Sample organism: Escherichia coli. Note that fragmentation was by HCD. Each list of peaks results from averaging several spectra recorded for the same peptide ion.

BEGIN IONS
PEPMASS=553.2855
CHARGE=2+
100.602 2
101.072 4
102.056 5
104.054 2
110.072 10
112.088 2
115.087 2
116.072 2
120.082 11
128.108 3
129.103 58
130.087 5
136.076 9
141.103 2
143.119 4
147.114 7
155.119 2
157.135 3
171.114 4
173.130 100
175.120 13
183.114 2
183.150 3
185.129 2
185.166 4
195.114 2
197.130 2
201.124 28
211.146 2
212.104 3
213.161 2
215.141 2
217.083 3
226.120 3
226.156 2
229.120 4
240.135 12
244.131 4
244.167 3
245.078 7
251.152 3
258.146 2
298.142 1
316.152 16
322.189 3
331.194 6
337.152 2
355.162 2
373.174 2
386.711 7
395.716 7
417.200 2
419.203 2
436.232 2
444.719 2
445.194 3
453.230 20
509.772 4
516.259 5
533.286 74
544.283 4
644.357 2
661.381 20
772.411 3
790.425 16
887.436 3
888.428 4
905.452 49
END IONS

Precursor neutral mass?
Evaluating 2 × (m/z − 1.00728) gives 1104.556 Da.

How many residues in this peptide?
A total of 9 residues.

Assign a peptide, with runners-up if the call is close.
SIDEKPNFR
Match confidence: high, 99%

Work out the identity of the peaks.
175.120 is y1 | 322.189 is y2 | 436.232 is y3 | 533.286 is y4 | 661.381 is y5 | 331.194 is y5 2+ | 790.425 is y6 | 395.716 is y6 2+ | 905.452 is y7 | 453.230 is y7 2+ | 509.772 is y8 2+ | 201.124 is b2 | 316.152 is b3 | 445.194 is b4 | 419.203 is y3-NH3 | 516.259 is y4-NH3 | 644.357 is y5-NH3 | 772.411 is y6-H2O | 386.711 is y6-H2O 2+ | 887.436 is y7-H2O | 888.428 is y7-NH3 | 444.719 is y7-NH3 2+ | 183.114 is b2-H2O | 298.142 is b3-H2O | 173.130 is a2 | 417.200 is a4 | 544.283 is precursor-H2O 2+ | 212.104 is PN internal | 217.083 is DE-CO internal | 226.156 is KP internal | 229.120 is ID internal | 240.135 is EK-H2O internal | 245.078 is DE internal | 258.146 is EK internal | 355.162 is DEK-H2O internal | 373.174 is DEK internal | 102.056 is immonium E | 112.088 is immonium R-NH3 | 120.082 is immonium F

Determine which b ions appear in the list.
b2, b3 and b4.

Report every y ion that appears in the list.
y1, y2, y3, y4, y5, y6, y7 and y8.

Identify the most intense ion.
m/z: 173.130 | Ion: a2 | Description: the first 2 residues (SI), charge 1+, minus CO

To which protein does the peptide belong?
Riboflavin synthase (ribC, P0AFU8), residues 14 to 22.